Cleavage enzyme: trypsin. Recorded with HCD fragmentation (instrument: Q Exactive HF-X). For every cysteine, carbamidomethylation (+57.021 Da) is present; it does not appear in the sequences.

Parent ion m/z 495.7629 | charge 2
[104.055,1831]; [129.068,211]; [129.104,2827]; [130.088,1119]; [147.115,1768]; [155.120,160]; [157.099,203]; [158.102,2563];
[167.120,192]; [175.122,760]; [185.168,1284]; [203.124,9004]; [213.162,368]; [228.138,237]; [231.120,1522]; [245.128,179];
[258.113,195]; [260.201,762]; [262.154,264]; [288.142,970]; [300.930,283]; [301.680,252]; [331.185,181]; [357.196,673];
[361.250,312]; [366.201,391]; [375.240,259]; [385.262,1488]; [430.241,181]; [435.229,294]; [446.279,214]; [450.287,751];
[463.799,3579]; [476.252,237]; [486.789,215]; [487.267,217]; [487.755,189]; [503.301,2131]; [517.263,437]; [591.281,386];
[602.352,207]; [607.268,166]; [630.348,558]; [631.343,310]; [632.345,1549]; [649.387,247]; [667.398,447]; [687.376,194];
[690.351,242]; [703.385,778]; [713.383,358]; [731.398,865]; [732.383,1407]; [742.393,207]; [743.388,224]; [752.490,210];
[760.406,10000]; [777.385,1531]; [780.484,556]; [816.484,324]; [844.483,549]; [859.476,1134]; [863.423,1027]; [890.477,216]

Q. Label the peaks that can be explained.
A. 104.06 imm M, 129.07 internal GA, 129.10 internal VG-CO, 157.10 internal VG, 175.12 y1, 203.12 a2, 228.14 internal VGA, 231.12 b2, 245.13 y2-NH3, 258.11 internal GAE, 262.15 y2, 288.14 b3, 375.24 y3, 430.24 y9 2+, 446.28 y4, 503.30 y5, 632.35 y6, 703.39 y7, 742.39 y8-H2O, 760.41 y8, 859.48 y9

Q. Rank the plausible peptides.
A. MVGAEGALSR, very high
Probably co-isolated: VLSVDTAER (2+, m/z 495.27): 213.16 b2, 476.25 y4, 591.28 y5, 690.35 y6, 777.39 y7